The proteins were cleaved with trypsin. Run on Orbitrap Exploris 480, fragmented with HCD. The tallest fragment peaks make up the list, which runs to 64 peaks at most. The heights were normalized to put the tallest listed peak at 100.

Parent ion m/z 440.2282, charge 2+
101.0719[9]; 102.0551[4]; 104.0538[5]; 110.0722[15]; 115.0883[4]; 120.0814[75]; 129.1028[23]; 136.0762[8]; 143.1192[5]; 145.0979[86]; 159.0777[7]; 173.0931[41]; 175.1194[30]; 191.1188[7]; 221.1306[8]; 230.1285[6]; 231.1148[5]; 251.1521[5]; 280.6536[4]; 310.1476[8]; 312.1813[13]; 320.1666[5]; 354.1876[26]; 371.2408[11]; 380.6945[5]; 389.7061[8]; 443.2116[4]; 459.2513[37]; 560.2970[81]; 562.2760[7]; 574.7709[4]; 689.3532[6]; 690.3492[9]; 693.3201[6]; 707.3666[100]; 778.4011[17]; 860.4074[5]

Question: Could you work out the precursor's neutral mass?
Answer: Evaluating 2 × (m/z − 1.00728) gives 878.442 Da.

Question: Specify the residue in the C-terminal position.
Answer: Arginine (R)

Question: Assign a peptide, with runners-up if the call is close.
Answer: TAFTFHR, probability 0.99

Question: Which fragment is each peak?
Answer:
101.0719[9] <unassigned>; 102.0551[4] <unassigned>; 104.0538[5] <unassigned>; 110.0722[15] <imm(H)>; 115.0883[4] <unassigned>; 120.0814[75] <imm(F)>; 129.1028[23] <unassigned>; 136.0762[8] <unassigned>; 143.1192[5] <unassigned>; 145.0979[86] <a2>; 159.0777[7] <unassigned>; 173.0931[41] <b2>; 175.1194[30] <y1>; 191.1188[7] <unassigned>; 221.1306[8] <unassigned>; 230.1285[6] <unassigned>; 231.1148[5] <unassigned>; 251.1521[5] <unassigned>; 280.6536[4] <y4++>; 310.1476[8] <unassigned>; 312.1813[13] <y2>; 320.1666[5] <b3>; 354.1876[26] <y5++>; 371.2408[11] <unassigned>; 380.6945[5] <y6-H2O++>; 389.7061[8] <y6++>; 443.2116[4] <unassigned>; 459.2513[37] <y3>; 560.2970[81] <y4>; 562.2760[7] <unassigned>; 574.7709[4] <unassigned>; 689.3532[6] <y5-H2O>; 690.3492[9] <y5-NH3>; 693.3201[6] <unassigned>; 707.3666[100] <y5>; 778.4011[17] <y6>; 860.4074[5] <unassigned>

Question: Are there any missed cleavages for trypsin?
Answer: Zero missed sites.